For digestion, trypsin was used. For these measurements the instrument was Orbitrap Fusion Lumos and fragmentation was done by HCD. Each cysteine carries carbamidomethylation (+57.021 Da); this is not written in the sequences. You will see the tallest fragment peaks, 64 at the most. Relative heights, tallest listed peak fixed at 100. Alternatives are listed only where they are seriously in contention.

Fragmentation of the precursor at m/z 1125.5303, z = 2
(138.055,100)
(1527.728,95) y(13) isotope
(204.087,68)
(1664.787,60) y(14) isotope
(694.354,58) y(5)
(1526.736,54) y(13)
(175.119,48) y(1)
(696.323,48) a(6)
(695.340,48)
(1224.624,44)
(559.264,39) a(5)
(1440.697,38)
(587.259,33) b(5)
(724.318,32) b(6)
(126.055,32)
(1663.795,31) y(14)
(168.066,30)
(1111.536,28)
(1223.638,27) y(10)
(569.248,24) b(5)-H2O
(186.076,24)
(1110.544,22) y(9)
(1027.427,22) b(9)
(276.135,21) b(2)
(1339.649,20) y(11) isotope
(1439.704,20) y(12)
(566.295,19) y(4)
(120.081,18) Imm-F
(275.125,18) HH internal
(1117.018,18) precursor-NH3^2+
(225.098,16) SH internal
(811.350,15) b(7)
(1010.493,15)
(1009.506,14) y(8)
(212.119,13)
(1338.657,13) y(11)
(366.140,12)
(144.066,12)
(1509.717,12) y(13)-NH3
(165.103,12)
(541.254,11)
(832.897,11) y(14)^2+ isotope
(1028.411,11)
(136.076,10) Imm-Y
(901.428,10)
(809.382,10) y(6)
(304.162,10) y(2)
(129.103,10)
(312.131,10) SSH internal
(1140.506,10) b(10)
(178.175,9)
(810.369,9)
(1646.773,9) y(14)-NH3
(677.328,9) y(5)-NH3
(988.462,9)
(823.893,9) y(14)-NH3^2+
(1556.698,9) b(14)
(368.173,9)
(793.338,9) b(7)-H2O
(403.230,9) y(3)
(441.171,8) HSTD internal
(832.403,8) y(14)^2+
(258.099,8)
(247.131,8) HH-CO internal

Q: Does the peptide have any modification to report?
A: No modifications to list.

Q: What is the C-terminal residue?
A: R (arginine).

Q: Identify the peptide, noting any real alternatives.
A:
1. FQSSHHSTDITSLDQYVER (very high)

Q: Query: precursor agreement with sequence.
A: A theoretical m/z of 1125.5247 puts the error at +5.0 ppm.